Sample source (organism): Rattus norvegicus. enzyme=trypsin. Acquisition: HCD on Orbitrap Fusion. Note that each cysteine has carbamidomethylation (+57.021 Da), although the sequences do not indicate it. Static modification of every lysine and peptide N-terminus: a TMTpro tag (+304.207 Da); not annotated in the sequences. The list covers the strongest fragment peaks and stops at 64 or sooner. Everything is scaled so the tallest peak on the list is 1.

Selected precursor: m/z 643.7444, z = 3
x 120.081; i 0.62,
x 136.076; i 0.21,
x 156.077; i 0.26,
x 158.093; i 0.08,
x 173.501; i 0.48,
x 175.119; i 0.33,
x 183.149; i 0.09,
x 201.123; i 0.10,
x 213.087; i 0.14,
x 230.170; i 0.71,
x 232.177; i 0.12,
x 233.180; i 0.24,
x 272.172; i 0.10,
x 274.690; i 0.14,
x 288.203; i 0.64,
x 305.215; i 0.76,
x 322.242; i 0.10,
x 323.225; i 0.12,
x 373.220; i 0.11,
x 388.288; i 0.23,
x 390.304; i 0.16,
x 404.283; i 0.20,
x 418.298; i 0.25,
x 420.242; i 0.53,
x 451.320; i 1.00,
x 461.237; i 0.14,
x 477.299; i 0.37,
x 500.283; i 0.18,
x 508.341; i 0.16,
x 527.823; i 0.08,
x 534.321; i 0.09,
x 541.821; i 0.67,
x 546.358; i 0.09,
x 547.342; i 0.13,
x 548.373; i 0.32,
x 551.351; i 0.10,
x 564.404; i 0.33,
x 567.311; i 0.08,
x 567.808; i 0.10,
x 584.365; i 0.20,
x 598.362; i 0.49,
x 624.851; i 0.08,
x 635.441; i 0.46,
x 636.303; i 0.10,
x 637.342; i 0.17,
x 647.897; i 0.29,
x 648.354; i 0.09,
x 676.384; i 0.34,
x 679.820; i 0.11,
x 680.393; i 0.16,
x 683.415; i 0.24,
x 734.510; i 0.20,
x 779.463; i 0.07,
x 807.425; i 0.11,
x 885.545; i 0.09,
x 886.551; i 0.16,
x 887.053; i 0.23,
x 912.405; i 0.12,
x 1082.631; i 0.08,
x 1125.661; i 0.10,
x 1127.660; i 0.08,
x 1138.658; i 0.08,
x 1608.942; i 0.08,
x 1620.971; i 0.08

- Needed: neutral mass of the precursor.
  1928.211 Da = 3 × (m/z − 1.00728).

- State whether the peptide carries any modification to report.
  No modifications to list.

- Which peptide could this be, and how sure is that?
  KTDEIVALK (0.99)

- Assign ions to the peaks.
  451.320 (y1+), 305.215 (cleaved tag), 541.821 (b4++), 598.362 (b5++), 635.441 (y3+), 477.299 (b3++), 564.404 (y2+), 647.897 (b6++), 683.415 (b7++), 734.510 (y4+), 1082.631 (b4+)

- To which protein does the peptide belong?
  Cyclin-dependent kinase 11B (Cdk11b, P46892), residues 100 to 108 (shared; other genes: 1).

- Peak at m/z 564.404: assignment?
  That peak, m/z 564.404, is y2+: the last 2 residues (LK), charge 1+.

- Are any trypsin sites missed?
  1, located after K1.